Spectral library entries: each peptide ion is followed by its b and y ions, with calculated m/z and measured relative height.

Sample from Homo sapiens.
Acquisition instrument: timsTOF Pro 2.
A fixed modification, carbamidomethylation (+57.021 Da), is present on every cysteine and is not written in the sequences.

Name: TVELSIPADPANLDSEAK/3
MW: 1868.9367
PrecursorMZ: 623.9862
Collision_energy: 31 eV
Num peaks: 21
330.166 45 b3
424.211 47 y8++
434.225 54 y4
443.250 41 b4
472.738 95 y9++
530.282 47 b5
549.251 87 y5
614.296 100 y12++
643.366 60 b6
662.336 42 y6
714.354 41 y14++
770.896 46 y15++
776.378 56 y7
811.456 24 b8
835.418 14 y16++
847.416 61 y8
926.483 25 b9
944.468 77 y9
1059.495 33 y10
1130.532 34 y11
1227.585 17 y12

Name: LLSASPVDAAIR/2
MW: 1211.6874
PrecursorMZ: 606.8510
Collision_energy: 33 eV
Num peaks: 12
227.175 36 b2
314.207 24 b3
359.240 25 y3
430.277 17 y4
472.277 22 b5
545.304 24 y5
569.329 19 b6
644.373 40 y6
741.425 100 y7
828.457 35 y8
899.495 21 y9
986.527 91 y10

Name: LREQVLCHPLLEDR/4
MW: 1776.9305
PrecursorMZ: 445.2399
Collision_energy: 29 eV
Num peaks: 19
270.192 10 b2
371.708 17 y6++
399.235 16 b3
419.188 18 y3
440.238 14 y7++
450.242 16 b7++
518.771 14 b8++
520.253 24 y8++
527.294 52 b4
532.273 25 y4
567.298 15 b9++
576.795 4 y9++
626.362 24 b5
645.357 6 y5
739.446 11 b6
742.409 100 y6
802.417 12 b13++
879.468 12 y7
1039.499 3 y8

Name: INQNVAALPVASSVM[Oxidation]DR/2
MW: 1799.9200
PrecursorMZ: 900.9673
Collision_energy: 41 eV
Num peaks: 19
356.193 45 b3
437.181 42 y3
470.236 37 b4
536.250 33 y4
569.304 71 b5
623.282 32 y5
640.341 49 b6
710.314 48 y6
711.378 63 b7
781.351 33 y7
824.462 38 b8
880.419 36 y8
977.472 100 y9
1020.584 21 b10
1090.556 43 y10
1161.593 65 y11
1232.630 37 y12
1331.699 33 y13
1511.789 22 b15

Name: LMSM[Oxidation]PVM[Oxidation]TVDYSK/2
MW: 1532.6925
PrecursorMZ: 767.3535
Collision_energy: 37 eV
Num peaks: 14
332.164 68 b3
397.208 6 y3
479.199 77 b4
512.235 71 y4
611.304 75 y5
675.320 65 b6
712.351 67 y6
822.356 31 b7
859.387 77 y7
923.404 59 b8
958.455 78 y8
1055.508 100 y9
1137.499 45 b10
1289.575 20 y11

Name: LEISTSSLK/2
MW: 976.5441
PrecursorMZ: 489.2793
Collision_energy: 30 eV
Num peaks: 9
243.134 68 b2
260.197 94 y2
347.229 88 y3
434.261 58 y4
535.309 44 y5
622.341 100 y6
718.362 32 b7
735.425 33 y7
864.467 50 y8